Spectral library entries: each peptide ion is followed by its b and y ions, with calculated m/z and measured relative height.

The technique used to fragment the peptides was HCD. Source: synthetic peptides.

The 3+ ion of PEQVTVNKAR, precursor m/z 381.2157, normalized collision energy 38
175.1190: 54 = y1,
187.6292: 2 = y3++,
227.1026: 36 = b2,
244.6506: 6 = y4++,
246.1561: 42 = y2,
294.1848: 2 = y5++,
344.7086: 5 = y6++,
355.1612: 97 = b3,
374.2510: 38 = y3,
454.2296: 27 = b4,
488.2939: 100 = y4,
555.2773: 4 = b5,
587.3624: 37 = y5,
688.4100: 51 = y6,
787.4785: 22 = y7

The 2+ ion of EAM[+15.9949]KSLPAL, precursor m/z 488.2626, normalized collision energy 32
132.1019: 86 = y1,
201.0870: 7 = b2,
203.1390: 25 = y2,
300.1918: 100 = y3,
348.1224: 9 = b3,
387.1967: 3 = b7++,
413.2758: 4 = y4,
563.2494: 6 = b5,
628.4028: 13 = y6,
676.3334: 24 = b6,
775.4382: 11 = y7,
844.4233: 10 = b8

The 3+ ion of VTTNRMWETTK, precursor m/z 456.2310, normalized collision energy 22
147.1128: 2 = y1,
201.1234: 13 = b2,
248.1605: 1 = y2,
286.6612: 1 = b5++,
332.6687: 1 = y5++,
349.2082: 2 = y3,
445.2211: 1 = b7++,
476.2395: 1 = y7++,
478.2508: 2 = y4,
533.2609: 5 = y8++,
583.7848: 95 = y9++,
634.3086: 100 = y10++,
664.3301: 2 = y5,
703.3556: 1 = b6

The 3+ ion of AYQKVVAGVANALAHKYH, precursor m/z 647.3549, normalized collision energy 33
156.0768: 100 = y1,
235.1077: 24 = b2,
292.6506: 11 = y4++,
319.1401: 33 = y2,
328.1692: 14 = y5++,
363.1663: 19 = b3,
384.7112: 11 = y6++,
409.2320: 5 = b8++,
420.2298: 7 = y7++,
447.2350: 28 = y3,
458.7662: 6 = b9++,
477.2512: 10 = y8++,
491.2613: 5 = b4,
494.2847: 9 = b10++,
512.7698: 15 = y9++,
551.3062: 5 = b11++,
562.3040: 6 = y10++,
584.2939: 32 = y4,
586.8248: 11 = b12++,
590.3297: 28 = b5,
590.8147: 13 = y11++,
626.3333: 24 = y12++,
655.3311: 45 = y5,
675.8675: 20 = y13++,
689.3981: 14 = b6,
725.4017: 23 = y14++,
760.4352: 8 = b7,
768.4152: 24 = y6,
789.4492: 20 = y15++,
817.4567: 35 = b8,
839.4523: 17 = y7,
853.4785: 3 = y16++,
916.5251: 18 = b9,
953.4952: 20 = y8,
987.5622: 11 = b10,
1024.5323: 21 = y9,
1172.6422: 5 = b12,
1180.6222: 9 = y11,
1251.6593: 8 = y12,
1350.7277: 3 = y13

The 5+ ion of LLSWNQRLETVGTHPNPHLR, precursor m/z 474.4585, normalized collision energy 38
175.1190: 41 = y1,
227.1754: 11 = b2,
261.6610: 6 = y4++,
288.2030: 9 = y2,
367.2088: 18 = y6++,
425.2619: 4 = y3,
435.7383: 7 = y7++,
514.7728: 5 = y9++,
522.3147: 42 = y4,
585.6518: 4 = y15+++,
614.8309: 6 = y11++,
623.6661: 13 = y16+++,
636.3576: 13 = y5,
733.4104: 100 = y6,
742.3882: 6 = b6,
870.4693: 5 = y7,
971.5170: 7 = y8,
972.5079: 4 = b17++,
1028.5385: 7 = y9

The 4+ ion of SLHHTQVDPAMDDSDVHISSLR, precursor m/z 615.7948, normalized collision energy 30
175.1190: 23 = y1,
201.1234: 21 = b2,
338.1823: 11 = b3,
352.6774: 47 = b6++,
356.7086: 11 = y6++,
402.2116: 21 = b7++,
406.2429: 18 = y7++,
459.7250: 100 = b8++,
462.2671: 42 = y4,
475.2412: 13 = b4,
507.2724: 19 = y9++,
508.2514: 17 = b9++,
514.9120: 98 = y14+++,
543.7700: 14 = b10++,
553.2544: 15 = y15+++,
564.7858: 25 = y10++,
575.3511: 30 = y5,
622.2993: 51 = y11++,
687.8195: 77 = y12++,
704.3475: 21 = b6,
712.4100: 35 = y6,
723.3381: 42 = y13++,
771.8645: 94 = y14++,
803.4158: 17 = b7,
829.3779: 17 = y15++,
874.8809: 11 = b16++,
918.4428: 44 = b8,
1013.5374: 10 = y9